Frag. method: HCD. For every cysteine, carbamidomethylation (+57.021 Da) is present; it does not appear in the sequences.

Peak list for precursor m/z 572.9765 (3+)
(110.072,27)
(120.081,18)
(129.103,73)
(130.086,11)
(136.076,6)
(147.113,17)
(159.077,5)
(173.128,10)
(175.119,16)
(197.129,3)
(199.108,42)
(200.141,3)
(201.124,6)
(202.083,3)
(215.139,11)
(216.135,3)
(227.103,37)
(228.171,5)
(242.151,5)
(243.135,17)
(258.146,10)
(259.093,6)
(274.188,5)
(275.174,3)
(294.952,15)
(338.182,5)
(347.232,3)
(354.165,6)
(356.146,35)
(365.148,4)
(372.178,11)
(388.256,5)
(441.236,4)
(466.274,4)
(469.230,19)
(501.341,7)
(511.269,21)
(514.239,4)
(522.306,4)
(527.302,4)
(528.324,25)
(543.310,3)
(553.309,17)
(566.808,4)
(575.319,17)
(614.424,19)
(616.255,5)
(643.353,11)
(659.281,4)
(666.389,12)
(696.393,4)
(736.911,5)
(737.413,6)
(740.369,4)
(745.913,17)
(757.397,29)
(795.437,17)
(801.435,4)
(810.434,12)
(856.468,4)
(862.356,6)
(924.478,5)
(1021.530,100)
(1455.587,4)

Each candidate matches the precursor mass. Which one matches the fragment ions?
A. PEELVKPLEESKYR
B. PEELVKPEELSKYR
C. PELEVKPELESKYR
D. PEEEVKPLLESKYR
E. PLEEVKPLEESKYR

Choose B, PEELVKPEELSKYR.

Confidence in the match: almost certain
Fragment matches:
* 136.076 = immonium Y
* 173.128 = int. LS-CO
* 175.119 = y1
* 199.108 = a2
* 201.124 = int. LS
* 215.139 = int. EL-CO
* 216.135 = int. SK
* 227.103 = b2
* 228.171 = int. VK
* 243.135 = int. EL
* 259.093 = int. EE
* 338.182 = y2
* 354.165 = int. EEL-H2O
* 356.146 = b3
* 372.178 = int. EEL
* 441.236 = a4
* 466.274 = y3
* 469.230 = b4
* 511.269 = y8^2
* 553.309 = y4
* 566.808 = y9-NH3^2
* 575.319 = y9^2
* 666.389 = y5
* 696.393 = b6
* 736.911 = y12-H2O^2
* 737.413 = y12-H2O^2 M+1
* 745.913 = y12^2
* 795.437 = y6
* 801.435 = y13-H2O^2
* 810.434 = y13^2
* 924.478 = y7
* 1021.530 = y8